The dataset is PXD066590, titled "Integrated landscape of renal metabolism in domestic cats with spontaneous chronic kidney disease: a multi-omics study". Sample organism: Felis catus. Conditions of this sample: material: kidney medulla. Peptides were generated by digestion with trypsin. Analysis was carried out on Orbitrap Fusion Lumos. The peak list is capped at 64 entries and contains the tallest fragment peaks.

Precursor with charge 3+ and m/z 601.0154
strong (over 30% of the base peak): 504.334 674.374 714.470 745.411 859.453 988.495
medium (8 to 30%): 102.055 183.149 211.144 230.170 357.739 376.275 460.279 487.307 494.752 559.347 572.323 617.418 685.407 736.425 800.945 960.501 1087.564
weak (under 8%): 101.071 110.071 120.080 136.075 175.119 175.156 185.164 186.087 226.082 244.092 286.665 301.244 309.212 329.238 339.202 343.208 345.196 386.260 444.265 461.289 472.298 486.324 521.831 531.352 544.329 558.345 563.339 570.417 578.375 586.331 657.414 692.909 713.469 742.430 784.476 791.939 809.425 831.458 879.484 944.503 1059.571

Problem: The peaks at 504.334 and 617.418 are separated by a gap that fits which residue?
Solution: A gap of 113.084 fits leucine or isoleucine (L/I), residue mass 113.084.

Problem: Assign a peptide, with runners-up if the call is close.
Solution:
* [TMT6plex]-VMVDANEVPIQK[TMT6plex] (0.99)

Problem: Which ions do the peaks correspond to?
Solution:
101.071 imm Q
102.055 imm E
183.149 int PI-CO
186.087 int AN
211.144 int PI
226.082 int NE-H2O
230.170 tag ion
244.092 int NE
301.244 a1
309.212 y3^2
329.238 b1
339.202 int PIQ
357.739 y4^2
376.275 y1
460.279 b2
486.324 y2-H2O
487.307 y2-NH3
504.334 y2
531.352 a3
559.347 b3
617.418 y3
674.374 b4
714.470 y4
745.411 b5
831.458 a6
859.453 b6
960.501 a7
988.495 b7
1059.571 a8
1087.564 b8

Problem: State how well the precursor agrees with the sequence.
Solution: We calculate m/z 601.0146, so the error is +1.3 ppm.

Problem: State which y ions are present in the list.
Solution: y1, y2, y3 and y4.